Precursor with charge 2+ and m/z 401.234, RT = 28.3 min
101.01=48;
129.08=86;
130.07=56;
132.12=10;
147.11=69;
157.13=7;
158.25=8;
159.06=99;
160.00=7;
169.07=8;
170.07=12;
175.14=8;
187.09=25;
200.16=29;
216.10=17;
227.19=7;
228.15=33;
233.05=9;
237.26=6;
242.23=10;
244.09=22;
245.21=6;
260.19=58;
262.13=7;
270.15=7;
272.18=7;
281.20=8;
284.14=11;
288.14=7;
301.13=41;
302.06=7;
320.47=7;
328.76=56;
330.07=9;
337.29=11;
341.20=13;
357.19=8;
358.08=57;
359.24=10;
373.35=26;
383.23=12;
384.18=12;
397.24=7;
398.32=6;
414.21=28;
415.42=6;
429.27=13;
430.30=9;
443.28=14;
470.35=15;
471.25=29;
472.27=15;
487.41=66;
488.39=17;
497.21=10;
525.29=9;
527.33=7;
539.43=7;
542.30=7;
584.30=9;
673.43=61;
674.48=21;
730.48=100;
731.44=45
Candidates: {"AGWNIIK": "99%"}
Modified residues: none
Monoisotopic mass: 800.4545 Da
Bonds covered: 6 of 6
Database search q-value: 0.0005
Protein: Uncharacterized protein (Ccel_3122, B8I087)
Position in protein: 125-131
Protein's organism: Ruminiclostridium cellulolyticum
Residues whose order the peaks leave open: none
Labelled peaks:
147.11	y1
260.19	y2
373.35	y3
487.41	y4
673.43	y5
337.29	y5(2+)
730.48	y6
129.08	b2
429.27	b4
542.30	b5
242.23	y2-18
470.35	y4-17
525.29	b5-17
101.01	a2
159.06	imm W
488.39	y4 M+1
674.48	y5 M+1
731.44	y6 M+1

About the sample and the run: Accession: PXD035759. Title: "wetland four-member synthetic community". Digest: trypsin. Instrument used: LTQ Orbitrap Elite. Fragmentation used: HCD. Expect fragment mass errors of up to 0.5 m/z.